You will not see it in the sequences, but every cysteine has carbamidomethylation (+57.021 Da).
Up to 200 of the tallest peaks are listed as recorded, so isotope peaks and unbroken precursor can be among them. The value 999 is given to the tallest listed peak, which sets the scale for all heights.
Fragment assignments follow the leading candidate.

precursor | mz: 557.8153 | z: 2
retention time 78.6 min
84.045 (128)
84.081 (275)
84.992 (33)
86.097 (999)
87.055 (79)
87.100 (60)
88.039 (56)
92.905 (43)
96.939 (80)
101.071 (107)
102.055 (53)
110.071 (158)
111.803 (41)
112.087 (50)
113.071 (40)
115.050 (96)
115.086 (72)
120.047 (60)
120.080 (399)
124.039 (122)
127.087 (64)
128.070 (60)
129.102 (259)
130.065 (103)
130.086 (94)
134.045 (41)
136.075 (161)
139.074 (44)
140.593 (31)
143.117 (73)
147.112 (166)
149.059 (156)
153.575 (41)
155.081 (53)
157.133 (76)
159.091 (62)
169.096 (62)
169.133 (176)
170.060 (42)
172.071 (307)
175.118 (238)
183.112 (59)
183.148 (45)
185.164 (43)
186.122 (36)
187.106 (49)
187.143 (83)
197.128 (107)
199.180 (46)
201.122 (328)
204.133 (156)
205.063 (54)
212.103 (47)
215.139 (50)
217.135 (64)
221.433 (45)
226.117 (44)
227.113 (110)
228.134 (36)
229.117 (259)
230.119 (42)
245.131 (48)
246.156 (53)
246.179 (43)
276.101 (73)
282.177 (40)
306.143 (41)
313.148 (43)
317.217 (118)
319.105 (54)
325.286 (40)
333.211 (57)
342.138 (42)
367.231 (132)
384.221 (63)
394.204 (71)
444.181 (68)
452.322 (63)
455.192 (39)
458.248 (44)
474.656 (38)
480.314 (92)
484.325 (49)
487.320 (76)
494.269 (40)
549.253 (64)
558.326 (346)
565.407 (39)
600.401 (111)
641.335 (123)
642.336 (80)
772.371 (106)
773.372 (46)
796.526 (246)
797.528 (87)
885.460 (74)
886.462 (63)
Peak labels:
84.081 → immonium K-17
86.097 → immonium L/I
87.055 → a1
87.100 → immonium L/I iso1
115.050 → b1
129.102 → y1-18
130.086 → y1-17
147.112 → y1
172.071 → b2
186.122 → y2-18
187.106 → y2-17
204.133 → y2
317.217 → y3
319.105 → b3
367.231 → internal PVLG
480.314 → internal PVLGI
487.320 → y5
600.401 → y6
796.526 → y8
797.528 → y8 iso1
Best match: (carb)-AGM(ox)PVLGILGK - fairly confident
Modified residues: carbamylation on the N-terminus and oxidation on M3
Mass error: -5.0 ppm
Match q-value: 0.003
Observed mass: 1113.616 Da
Residues the ladder does not order: P4-V5, G7-I8

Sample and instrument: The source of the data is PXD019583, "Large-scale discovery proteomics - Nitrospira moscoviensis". The sample analysed here came from Nitrospira moscoviensis. Recorded for this sample: run type: fraction series; strain: M-1; genome: NZ_CP011801.1; material: cells; medium: NOB mineral salts medium with nitrite; setting: membrane bioreactor, steady state; extract: soluble protein fraction, high pH reversed-phase fractionated; fraction: high pH fraction 6. Proteolytic enzyme: trypsin. Measured on Q Exactive.